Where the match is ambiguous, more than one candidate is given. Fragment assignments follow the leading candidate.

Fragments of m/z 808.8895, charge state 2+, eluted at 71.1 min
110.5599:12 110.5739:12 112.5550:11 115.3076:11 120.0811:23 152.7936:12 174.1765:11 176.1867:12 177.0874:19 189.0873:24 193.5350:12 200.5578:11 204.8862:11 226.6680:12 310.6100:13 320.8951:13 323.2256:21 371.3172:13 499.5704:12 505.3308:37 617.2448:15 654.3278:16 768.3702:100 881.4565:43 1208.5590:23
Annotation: [(177.09, "y2"), (189.09, "internal-TS"), (505.33, "b2"), (654.33, "b3"), (768.37, "b4"), (881.46, "b5"), (1208.56, "b8-H2O")]
Potential peptides:
  (tmtpro)-SLC(mmts)NLEESITSA (0.85)
Formula: C60[13C]7H114N14[15N]2O25S2 | Precursor error: -7.0 ppm | Bonds covered: 5 of 11 | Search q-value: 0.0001 | Organism: Homo sapiens | Termini: one end was not made by the enzyme | Stretches of unproven order: S1-L2, E6-T10, S11-A12

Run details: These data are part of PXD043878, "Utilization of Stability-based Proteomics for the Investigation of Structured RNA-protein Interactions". The sample derives from Homo sapiens. Experimental condition: strain: LNCaP; material: nuclear lysate. Digestion enzyme: trypsin. Tandem mass spectra were obtained on Orbitrap Exploris 480 by means of HCD fragmentation.